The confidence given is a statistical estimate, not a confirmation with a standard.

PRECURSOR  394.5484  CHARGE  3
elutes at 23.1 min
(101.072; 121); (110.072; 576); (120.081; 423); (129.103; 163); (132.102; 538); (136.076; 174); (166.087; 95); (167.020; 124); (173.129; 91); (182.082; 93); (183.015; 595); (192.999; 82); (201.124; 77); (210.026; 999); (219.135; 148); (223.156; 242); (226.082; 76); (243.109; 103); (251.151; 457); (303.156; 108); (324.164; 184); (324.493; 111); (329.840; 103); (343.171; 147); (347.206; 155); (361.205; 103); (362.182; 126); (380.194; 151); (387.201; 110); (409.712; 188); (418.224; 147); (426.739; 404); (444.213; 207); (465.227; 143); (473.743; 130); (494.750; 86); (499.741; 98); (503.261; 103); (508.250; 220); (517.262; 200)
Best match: HLEKNVNQSL
Reliability: very high
PTMs: none
Molecular formula: C50H84N16O17
Calculated mass: 1180.6200 Da
Precursor mass error: +2.8 ppm
Explained intensity: 43%
Bonds covered: 6 of 9
Stretches of unproven order: H1-L2, K4-V6
Ion assignments:
(101.072; 121) immonium Q; (110.072; 576) immonium H; (120.081; 423) ?; (129.103; 163) ?; (132.102; 538) y1; (136.076; 174) ?; (166.087; 95) ?; (167.020; 124) ?; (173.129; 91) ?; (182.082; 93) ?; (183.015; 595) ?; (192.999; 82) ?; (201.124; 77) y2-H2O; (210.026; 999) ?; (219.135; 148) y2; (223.156; 242) a2; (226.082; 76) ?; (243.109; 103) internal NQ; (251.151; 457) b2; (303.156; 108) b5-NH3++; (324.164; 184) ?; (324.493; 111) ?; (329.840; 103) ?; (343.171; 147) ?; (347.206; 155) ?; (361.205; 103) b6++; (362.182; 126) b3-H2O; (380.194; 151) b3; (387.201; 110) ?; (409.712; 188) b7-NH3++; (418.224; 147) b7++; (426.739; 404) ?; (444.213; 207) y4-NH3; (465.227; 143) ?; (473.743; 130) b8-NH3++; (494.750; 86) ?; (499.741; 98) ?; (503.261; 103) ?; (508.250; 220) ?; (517.262; 200) b9-NH3++

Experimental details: Source species: Homo sapiens. The sample: material: prefrontal cortex, sarkosyl-insoluble filament extract; clinical group: FTLD-TDP type C; extract: sarkosyl-insoluble, chymotrypsin digest; fraction: 1. Cleavage enzyme: chymotrypsin. Acquisition: HCD on Q Exactive Plus.